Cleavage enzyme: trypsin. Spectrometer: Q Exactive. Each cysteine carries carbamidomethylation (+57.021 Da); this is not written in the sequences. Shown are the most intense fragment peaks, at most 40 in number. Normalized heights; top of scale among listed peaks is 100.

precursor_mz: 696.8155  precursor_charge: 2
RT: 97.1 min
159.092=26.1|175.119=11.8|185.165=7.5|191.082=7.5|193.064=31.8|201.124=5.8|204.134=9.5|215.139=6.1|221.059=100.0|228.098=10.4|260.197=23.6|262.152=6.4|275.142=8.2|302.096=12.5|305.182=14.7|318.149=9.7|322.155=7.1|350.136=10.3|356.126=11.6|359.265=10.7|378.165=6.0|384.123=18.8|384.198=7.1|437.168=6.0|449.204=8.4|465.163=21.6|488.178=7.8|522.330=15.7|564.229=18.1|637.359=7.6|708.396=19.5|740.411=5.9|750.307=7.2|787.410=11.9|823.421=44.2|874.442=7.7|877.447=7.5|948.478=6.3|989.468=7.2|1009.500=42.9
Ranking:
1) M(diox)GYWDADYVIK: probable, 90%
Modifications: dioxidation on M1 | Share of listed intensity explained: 69% | Cleavages seen: 8 of 10 | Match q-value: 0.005 | Neutral mass: 1391.616 Da | Order not fixed by the main ion series: M1-G2, I10-K11
Fragment matches:
- 159.092: immonium W
- 193.064: a_2
- 221.059: b_2
- 260.197: y_2
- 302.096: int. DAD
- 350.136: int. ADY
- 356.126: a_3
- 359.265: y_3
- 378.165: int. DYV
- 384.123: b_3
- 449.204: int. ADYV
- 465.163: int. DADY
- 488.178: int. WDAD
- 522.330: y_4
- 637.359: y_5
- 708.396: y_6
- 823.421: y_7
- 1009.500: y_8